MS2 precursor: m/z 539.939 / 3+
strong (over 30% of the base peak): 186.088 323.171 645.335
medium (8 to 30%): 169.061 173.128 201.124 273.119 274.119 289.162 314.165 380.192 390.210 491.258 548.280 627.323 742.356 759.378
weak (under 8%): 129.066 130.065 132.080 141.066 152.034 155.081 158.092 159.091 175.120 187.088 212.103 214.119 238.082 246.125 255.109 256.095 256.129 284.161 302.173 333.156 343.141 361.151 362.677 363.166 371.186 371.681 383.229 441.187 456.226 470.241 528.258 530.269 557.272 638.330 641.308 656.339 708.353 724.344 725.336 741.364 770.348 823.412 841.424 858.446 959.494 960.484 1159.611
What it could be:
1. GQSWSLTVNPGTTGGR	99%
Calculated mass: 1616.7907 Da
Bonds covered: 12 of 15
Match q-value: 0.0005
Source protein: Thaumatin-like protein (tlp_11, A0A438BZJ0)
Residues: 52-67
Neutral mass: 1616.795 Da
Order taken from the database: G1-Q2, S5-L6
Identified fragments:
175.120  y1
289.162  y3
390.210  y4
491.258  y5
548.280  y6
645.335  y7
323.171  y7^2
759.378  y8
380.192  y8^2
858.446  y9
959.494  y10
1159.611  y12
186.088  b2
273.119  b3
530.269  y6-H2O
627.323  y7-H2O
314.165  y7-H2O^2
741.364  y8-H2O
371.186  y8-H2O^2
371.681  y8-NH3^2
708.353  y14-NH3^2
169.061  b2-NH3
255.109  b3-H2O
256.095  b3-NH3
441.187  b4-H2O
641.308  b6-H2O
742.356  b7-H2O
841.424  b8-H2O
158.092  a2
155.081  internal-PG
173.128  internal-SL-CO
201.124  internal-SL
212.103  internal-NP
214.119  internal-VN
246.125  internal-SW-CO
256.129  internal-PGT
274.119  internal-SW
284.161  internal-SLT-H2O
302.173  internal-SLT
343.141  internal-SWS-H2O
361.151  internal-SWS
159.091  immonium W
187.088  b2 iso1
960.484  y10 iso1

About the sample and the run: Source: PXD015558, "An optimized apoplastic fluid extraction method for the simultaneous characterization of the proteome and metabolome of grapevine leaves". Sample: Vitis vinifera. Experimental condition: material: leaf apoplastic fluid; extract: apoplastic proteins, methanol/ammonium acetate precipitated, in-gel trypsin digest. Digestion: trypsin. Mass spectrometer: TripleTOF 6600.